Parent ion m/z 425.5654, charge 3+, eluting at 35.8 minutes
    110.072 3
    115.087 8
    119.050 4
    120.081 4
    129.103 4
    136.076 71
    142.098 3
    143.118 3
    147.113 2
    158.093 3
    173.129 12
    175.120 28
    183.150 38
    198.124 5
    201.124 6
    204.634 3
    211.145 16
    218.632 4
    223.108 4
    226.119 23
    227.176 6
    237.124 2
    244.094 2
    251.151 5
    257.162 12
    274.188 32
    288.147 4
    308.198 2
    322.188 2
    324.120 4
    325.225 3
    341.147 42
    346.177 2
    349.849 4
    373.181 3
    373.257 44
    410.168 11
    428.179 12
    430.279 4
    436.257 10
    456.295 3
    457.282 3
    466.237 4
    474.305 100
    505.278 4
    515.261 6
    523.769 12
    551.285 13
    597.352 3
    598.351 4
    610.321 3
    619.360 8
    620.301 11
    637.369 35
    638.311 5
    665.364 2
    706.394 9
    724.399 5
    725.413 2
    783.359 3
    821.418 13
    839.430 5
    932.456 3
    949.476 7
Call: PLPQDSYTVVR - 0.99
Chemical formula: C57H91N15O18
Monoisotopic mass: 1273.6667 Da
Intensity explained: 83%
Protein: NHS-like protein 2 (NHSL2, Q5HYW2)
Residues: 915-925
Order taken from the database: P1-L2
Peak identities:
474.305	y(4)
136.076	imm(Y)
373.257	y(3)
341.147	internal PQD
183.150	a(2)
637.369	y(5)
274.188	y(2)
175.120	y(1)
226.119	internal PQ
211.145	b(2)
551.285	b(5)
821.418	y(7)-H2O
428.179	internal PQDS
173.129	internal TV-CO
523.769	y(9)-H2O++
257.162	y(2)-NH3
620.301	b(6)-H2O
436.257	b(4)
706.394	y(6)-H2O
619.360	y(5)-H2O
949.476	y(8)-H2O
201.124	internal TV
638.311	b(6)
198.124	internal PQ-CO
839.430	y(7)
724.399	y(6)
610.321	a(6)
457.282	y(4)-NH3
158.093	y(1)-NH3
456.295	y(4)-H2O
244.094	internal QD
308.198	b(3)

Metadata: The sample under study is from Homo sapiens. Proteins were proteolysed with trypsin. Fragmentation | HCD.